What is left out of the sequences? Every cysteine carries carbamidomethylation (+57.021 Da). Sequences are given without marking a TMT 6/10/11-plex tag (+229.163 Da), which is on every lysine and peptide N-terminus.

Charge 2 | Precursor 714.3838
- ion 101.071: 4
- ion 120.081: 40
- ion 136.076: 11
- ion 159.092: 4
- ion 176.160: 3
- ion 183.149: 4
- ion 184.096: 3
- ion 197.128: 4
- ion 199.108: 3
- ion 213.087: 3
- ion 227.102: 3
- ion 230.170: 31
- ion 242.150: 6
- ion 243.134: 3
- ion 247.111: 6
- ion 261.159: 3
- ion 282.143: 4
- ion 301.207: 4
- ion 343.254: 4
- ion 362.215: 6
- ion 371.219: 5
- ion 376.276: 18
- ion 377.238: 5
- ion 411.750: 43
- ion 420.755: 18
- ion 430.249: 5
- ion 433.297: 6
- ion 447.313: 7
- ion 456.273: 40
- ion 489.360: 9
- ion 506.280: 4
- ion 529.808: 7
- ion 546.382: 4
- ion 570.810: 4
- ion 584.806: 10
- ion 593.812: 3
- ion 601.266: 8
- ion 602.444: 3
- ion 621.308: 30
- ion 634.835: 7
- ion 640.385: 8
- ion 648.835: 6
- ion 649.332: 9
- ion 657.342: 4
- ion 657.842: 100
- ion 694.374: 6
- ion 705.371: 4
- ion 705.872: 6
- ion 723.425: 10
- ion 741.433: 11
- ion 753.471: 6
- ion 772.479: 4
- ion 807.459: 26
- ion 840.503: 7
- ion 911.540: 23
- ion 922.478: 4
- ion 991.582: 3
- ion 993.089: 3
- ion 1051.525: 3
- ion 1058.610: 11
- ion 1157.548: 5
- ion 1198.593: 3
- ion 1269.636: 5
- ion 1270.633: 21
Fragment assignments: none
Top candidate: no reliable match

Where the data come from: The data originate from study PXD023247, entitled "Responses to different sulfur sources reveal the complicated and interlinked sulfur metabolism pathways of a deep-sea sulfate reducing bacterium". The origin of the sample is Oceanidesulfovibrio marinus. Experimental condition: run type: fraction series; strain: CS1; material: cells. The protease here was trypsin. The spectra come from Q Exactive Plus, and fragmentation was by HCD.